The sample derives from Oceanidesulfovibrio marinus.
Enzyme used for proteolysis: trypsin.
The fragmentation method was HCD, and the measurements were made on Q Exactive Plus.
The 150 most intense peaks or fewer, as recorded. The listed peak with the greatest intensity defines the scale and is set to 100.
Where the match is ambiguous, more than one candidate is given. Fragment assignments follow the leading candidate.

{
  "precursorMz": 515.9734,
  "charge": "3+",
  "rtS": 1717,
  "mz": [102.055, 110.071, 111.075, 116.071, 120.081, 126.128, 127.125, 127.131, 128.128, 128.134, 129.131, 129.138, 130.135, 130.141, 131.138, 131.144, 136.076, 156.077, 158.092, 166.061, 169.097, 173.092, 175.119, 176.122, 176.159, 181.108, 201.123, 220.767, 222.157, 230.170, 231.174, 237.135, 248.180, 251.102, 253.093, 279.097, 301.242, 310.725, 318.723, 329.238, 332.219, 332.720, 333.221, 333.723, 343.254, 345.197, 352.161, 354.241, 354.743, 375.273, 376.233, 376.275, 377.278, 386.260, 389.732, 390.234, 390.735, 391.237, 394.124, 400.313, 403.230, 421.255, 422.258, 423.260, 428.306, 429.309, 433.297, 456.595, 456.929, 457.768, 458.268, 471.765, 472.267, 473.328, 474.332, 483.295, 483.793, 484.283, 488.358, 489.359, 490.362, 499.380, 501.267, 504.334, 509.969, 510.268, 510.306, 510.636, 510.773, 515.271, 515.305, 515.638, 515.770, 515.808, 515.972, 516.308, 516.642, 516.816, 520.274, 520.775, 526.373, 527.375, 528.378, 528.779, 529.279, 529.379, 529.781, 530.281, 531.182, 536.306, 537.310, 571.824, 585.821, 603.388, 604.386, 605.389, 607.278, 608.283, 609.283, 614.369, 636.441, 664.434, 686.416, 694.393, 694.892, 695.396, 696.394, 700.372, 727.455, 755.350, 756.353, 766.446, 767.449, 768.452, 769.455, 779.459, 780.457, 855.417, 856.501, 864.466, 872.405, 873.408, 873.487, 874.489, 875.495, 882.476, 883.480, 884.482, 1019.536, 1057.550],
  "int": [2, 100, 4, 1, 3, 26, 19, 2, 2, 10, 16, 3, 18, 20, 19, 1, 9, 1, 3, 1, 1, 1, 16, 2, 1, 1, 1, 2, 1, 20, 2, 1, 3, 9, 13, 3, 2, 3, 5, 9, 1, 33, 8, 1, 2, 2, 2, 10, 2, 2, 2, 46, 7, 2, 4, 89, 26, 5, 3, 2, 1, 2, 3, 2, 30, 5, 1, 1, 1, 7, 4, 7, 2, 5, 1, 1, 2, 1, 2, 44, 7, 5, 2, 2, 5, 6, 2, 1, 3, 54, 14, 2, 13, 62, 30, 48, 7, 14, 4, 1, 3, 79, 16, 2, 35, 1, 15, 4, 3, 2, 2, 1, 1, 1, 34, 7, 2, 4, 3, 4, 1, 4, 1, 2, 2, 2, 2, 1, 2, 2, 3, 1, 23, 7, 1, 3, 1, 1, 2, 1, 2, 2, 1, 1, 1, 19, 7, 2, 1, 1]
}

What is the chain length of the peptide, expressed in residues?
Residues: 9.

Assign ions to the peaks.
110.07 H immonium, 390.23 b(5) 2+, 527.38 b(3), 516.31 p 3+ 13C, 376.28 y(1), 489.36 y(2), 529.28 b(7) 2+, 604.39 y(3), 332.72 b(4) 2+, 515.97 p 3+, 428.31 b(2), 126.13 reporter, 390.74 b(5) 2+ 13C, 767.45 y(4), 230.17 tag ion, 130.14 reporter, 882.48 y(5), 127.13 reporter, 131.14 reporter, 130.14 reporter, 528.38 b(3) 13C, 129.13 reporter, 529.78 b(7) 2+ 13C, 253.09 int. HD, 128.13 reporter, 329.24 b(1), 251.10 int. DY-CO, 136.08 Y immonium, 333.22 b(4) 2+ 13C, 490.36 y(2) 13C, 377.28 y(1) 13C, 605.39 y(3) 13C, 471.77 b(6) 2+, 768.45 y(4) 13C, 516.64 p 3+ 13C2, 883.48 y(5) 13C, 510.27 y(6) 2+, 429.31 b(2) 13C, 391.24 b(5) 2+ 13C2, 499.38 a(3), 509.97 p-H2O 3+, 111.08 H immonium 13C, 664.43 b(4), 520.27 b(7)-H2O 2+, 530.28 b(7) 2+ 13C2, 394.12 int. DYD, 510.77 y(6) 2+ 13C, 779.46 b(5), 531.18 int. HDYD, 129.14 reporter, 279.10 int. DY, 301.24 a(1), 231.17 tag ion 13C, 128.13 reporter, 400.31 a(2), 472.27 b(6) 2+ 13C, 510.31 p-H2O 3+ 13C, 127.13 reporter, 352.16 int. VHD, 884.48 y(5) 13C2, 501.27 y(6)-H2O 2+, 636.44 a(4), 237.14 int. VH, 1019.54 y(6), 769.46 y(4) 13C2, 333.72 b(4) 2+ 13C2, 780.46 b(5) 13C, 510.64 p-H2O 3+ 13C2, 520.78 b(7)-H2O 2+ 13C, 585.82 b(8) 2+, 529.38 b(3) 13C2, 864.47 y(5)-H2O, 1057.55 b(7), 131.14 reporter

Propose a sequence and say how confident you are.
[TMT6plex]-VVVHDYDIK[TMT6plex]
Chance of being right: 0.99
Not ruled out: none in contention